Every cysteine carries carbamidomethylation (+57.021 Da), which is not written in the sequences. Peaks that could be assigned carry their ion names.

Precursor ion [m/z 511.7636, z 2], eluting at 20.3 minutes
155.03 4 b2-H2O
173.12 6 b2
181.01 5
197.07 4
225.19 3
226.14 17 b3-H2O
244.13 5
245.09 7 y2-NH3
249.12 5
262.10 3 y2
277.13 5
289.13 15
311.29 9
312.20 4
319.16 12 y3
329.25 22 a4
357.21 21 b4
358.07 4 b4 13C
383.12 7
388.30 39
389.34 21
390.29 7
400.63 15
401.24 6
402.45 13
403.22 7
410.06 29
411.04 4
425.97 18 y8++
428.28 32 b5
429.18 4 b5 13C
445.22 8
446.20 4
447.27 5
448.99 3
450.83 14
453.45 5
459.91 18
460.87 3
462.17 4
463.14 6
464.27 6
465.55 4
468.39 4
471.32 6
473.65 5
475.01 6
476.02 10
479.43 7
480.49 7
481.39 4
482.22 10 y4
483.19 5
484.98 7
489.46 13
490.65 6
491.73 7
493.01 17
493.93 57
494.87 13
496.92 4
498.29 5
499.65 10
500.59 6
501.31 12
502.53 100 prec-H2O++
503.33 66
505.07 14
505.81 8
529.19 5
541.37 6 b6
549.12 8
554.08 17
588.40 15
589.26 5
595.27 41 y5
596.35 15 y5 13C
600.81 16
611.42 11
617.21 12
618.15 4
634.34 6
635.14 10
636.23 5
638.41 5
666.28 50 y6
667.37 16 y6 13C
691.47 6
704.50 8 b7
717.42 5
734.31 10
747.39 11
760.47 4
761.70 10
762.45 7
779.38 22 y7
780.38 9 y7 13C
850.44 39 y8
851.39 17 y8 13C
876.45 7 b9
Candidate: ATALAIM[Dioxidation]GDK
Posterior probability: 90%
Competing matches: none close
Modified residues: dioxidation on M7
Monoisotopic mass: 1021.5114 Da
Mass error: +1.2 ppm
Share of listed intensity explained: 40%
From protein: Prolow-density lipoprotein receptor-related protein 1 (LRP1, Q07954)
Neutral mass: 1021.513 Da

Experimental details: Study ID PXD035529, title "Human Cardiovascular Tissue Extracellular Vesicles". Sample details: organism: Homo sapiens; material: aortic valve tissue extracellular vesicles. Proteins were cut into peptides with trypsin. MS2 spectra: CID, acquired on Orbitrap Fusion Lumos. Fragment masses are of low resolution, good to about 0.5 m/z.